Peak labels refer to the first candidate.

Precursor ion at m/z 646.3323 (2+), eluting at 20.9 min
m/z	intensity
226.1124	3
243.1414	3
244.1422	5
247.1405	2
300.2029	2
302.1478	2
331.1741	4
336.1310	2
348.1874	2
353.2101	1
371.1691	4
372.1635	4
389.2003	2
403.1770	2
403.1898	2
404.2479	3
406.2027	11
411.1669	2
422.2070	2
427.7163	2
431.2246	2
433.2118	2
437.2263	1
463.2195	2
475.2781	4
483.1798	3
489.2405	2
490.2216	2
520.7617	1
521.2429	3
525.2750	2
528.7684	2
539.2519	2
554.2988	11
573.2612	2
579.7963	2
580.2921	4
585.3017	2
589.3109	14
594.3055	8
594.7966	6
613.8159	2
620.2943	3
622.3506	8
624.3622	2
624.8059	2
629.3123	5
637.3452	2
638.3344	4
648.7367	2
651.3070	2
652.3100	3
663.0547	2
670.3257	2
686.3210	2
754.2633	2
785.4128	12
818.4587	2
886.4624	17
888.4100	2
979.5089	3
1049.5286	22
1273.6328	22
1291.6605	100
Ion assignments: 404.2479: y4, 475.2781: y5, 622.3506: y6, 785.4128: y7, 886.4624: y8, 1049.5286: y9, 525.2750: y9++, 589.3109: y10++, 243.1414: b2, 406.2027: b3, 670.3257: b5, 888.4100: b7, 226.1124: b2-NH3, 489.2405: b4-H2O, 490.2216: b4-NH3, 652.3100: b5-H2O, 528.7684: b9-H2O++, 1291.6605: parent
Putative IDs:
1. NKYTYFASVAK | almost certain
Modifications: none | Molecular formula: C61H90N14O17 | Theoretical neutral mass: 1290.6608 Da | Share of listed intensity explained: 60% | Bond coverage: 7 of 10 | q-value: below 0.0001 | Precursor neutral mass: 1290.650 Da

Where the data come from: The peptides result from digestion with trypsin.